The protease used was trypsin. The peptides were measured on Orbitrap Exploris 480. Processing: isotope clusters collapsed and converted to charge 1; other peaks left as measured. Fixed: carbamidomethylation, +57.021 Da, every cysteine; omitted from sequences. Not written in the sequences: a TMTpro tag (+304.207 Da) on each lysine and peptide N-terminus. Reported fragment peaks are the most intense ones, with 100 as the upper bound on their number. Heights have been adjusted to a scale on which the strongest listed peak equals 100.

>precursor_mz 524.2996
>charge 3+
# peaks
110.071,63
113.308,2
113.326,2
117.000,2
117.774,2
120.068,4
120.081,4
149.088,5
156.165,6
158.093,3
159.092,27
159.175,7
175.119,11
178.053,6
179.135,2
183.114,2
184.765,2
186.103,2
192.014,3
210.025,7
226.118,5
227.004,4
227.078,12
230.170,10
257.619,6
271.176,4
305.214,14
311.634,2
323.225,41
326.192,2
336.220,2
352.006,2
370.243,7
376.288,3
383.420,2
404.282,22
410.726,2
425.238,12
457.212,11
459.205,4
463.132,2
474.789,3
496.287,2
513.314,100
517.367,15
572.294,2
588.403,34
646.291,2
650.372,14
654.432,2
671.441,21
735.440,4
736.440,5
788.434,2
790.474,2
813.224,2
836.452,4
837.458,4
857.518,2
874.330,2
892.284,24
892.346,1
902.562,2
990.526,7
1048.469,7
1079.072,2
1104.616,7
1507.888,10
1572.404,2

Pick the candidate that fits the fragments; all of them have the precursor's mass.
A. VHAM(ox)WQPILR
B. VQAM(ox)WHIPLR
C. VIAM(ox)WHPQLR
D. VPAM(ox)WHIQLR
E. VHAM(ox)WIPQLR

C, sequence VIAM(ox)WHPQLR. How many b and y ions match? 3 for A, 2 for B, 8 for C, 2 for D and 4 for E.

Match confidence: 0.99
Peak labels: {"175.119": "y1", "513.314": "y4", "650.372": "y5", "836.452": "y6", "404.282": "b1", "517.367": "b2", "588.403": "b3", "735.440": "b4", "158.093": "y1-NH3", "271.176": "y2-NH3", "496.287": "y4-NH3", "990.526": "y8-CH4SO", "671.441": "b4-CH4SO", "857.518": "b5-CH4SO", "376.288": "a1", "226.118": "int PQ", "110.071": "H immonium", "159.092": "W immonium", "305.214": "intact tag", "837.458": "y6 isotope"}